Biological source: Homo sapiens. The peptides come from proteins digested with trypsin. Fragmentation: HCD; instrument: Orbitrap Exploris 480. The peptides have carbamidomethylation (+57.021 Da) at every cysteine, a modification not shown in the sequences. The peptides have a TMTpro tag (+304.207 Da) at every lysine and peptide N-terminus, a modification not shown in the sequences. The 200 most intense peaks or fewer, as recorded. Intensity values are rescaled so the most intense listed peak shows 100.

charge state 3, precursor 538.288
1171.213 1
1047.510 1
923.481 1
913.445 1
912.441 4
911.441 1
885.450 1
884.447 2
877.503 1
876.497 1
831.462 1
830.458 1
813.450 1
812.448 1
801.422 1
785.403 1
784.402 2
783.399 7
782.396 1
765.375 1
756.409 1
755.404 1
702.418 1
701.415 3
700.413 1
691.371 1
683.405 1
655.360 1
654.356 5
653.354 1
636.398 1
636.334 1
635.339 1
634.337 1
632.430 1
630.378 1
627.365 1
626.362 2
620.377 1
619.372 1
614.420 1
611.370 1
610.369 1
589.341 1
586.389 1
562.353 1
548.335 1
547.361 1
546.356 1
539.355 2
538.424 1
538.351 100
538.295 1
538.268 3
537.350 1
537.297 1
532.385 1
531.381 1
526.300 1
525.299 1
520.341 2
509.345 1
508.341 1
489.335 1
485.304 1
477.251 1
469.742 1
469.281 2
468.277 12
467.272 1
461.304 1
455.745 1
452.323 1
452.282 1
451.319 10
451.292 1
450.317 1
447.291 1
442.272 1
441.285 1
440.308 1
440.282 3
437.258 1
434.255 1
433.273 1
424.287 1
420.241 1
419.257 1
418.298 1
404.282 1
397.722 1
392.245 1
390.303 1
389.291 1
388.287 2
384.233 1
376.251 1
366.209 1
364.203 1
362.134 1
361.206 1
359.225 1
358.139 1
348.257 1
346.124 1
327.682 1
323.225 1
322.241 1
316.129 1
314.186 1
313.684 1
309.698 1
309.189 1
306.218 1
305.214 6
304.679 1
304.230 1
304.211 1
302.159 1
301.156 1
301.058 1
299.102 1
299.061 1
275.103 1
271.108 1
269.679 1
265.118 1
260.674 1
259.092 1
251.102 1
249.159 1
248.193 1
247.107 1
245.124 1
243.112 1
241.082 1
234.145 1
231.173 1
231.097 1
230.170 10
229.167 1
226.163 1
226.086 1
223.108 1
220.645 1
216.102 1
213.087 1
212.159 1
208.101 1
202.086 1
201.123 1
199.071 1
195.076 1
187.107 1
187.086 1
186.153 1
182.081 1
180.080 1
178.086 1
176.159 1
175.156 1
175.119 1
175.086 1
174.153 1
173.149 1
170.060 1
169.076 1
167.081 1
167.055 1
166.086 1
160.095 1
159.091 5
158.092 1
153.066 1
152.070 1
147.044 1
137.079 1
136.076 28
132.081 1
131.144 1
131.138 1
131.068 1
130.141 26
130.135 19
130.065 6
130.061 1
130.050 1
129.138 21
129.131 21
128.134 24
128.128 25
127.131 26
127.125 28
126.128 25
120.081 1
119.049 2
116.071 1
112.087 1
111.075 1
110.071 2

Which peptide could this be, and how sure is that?
YWEEYSK
Probability: 99%

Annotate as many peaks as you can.
y1	451.319
y1++	226.163
y2++	269.679
y3	701.415
y4	830.458
b1	468.277
b2	654.356
b3	783.399
b4	912.441
y2-H2O	520.341
y2-H2O++	260.674
y3-H2O	683.405
y4-H2O	812.448
a1	440.282
a2	626.362
a3	755.404
a4	884.447
int YS-CO	223.108
int EE-CO	231.097
int EE-H2O	241.082
int YS	251.102
int EE	259.092
int WE	316.129
imm(Y)	136.076
imm(W)	159.091
tag ion	305.214
reporter ion	126.128
reporter ion	127.125
reporter ion	127.131
reporter ion	128.128
reporter ion	128.134
reporter ion	129.131
reporter ion	129.138
reporter ion	130.135
reporter ion	130.141
reporter ion	131.138
reporter ion	131.144
imm(Y) 13C	137.079
imm(W) 13C	160.095
tag ion 13C	306.218
a1 13C	441.285
y1 13C	452.323
b1 13C	469.281
a2 13C	627.365
b2 13C	655.360
y3 13C	702.418
a3 13C	756.409
b3 13C	784.402
b3 13C2	785.403
y4-H2O 13C	813.450
y4 13C	831.462
a4 13C	885.450
b4 13C	913.445

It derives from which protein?
Cullin-2 (CUL2, Q13617), residues 90 to 96.

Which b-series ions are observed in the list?
b1, b2, b3 and b4.

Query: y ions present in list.
y1, y2, y3 and y4.

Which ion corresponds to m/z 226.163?
Peak m/z 226.163 -> y1++: the last residue (K), charge 2+.